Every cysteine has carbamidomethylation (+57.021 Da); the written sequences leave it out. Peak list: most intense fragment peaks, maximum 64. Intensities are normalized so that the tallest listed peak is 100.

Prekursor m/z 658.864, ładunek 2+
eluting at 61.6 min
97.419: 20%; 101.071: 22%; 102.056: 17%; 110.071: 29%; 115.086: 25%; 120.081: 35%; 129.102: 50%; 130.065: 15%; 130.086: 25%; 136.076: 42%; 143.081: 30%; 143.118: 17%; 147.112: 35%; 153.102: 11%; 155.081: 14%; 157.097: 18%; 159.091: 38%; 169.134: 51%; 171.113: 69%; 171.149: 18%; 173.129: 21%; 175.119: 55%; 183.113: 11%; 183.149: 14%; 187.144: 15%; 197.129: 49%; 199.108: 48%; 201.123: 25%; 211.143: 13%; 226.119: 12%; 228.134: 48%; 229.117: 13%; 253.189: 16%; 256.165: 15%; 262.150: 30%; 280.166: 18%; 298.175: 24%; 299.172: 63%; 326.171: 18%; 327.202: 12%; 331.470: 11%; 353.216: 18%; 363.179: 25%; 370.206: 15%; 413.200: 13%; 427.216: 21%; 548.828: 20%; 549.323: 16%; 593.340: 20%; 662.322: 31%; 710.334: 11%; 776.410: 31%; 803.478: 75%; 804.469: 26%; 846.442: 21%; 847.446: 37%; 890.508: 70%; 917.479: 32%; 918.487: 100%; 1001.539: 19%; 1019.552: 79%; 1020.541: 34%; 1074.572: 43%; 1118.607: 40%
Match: TPVESPLYALAR
Estimated probability: 99%
Runners-up: n/a
Modifications: none | Formula: C60H97N15O18 | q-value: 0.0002 | Observed mass: 1315.713 Da
Fragment annotation: Imm-E (102.06), Imm-Y (136.08), a2 (171.11), y1 (175.12), b2 (199.11), internal ALA (256.17), b3-18 (280.17), b3 (298.18), internal PVE (326.17), internal PVES (413.20), b4 (427.22), y5 (593.34), y7 (803.48), y8 (890.51), y9-18 (1001.54), y9 (1019.55), y10 (1118.61)

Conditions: The enzyme used for digestion was trypsin. The mass spectrometer used was Q Exactive, with HCD as the fragmentation method.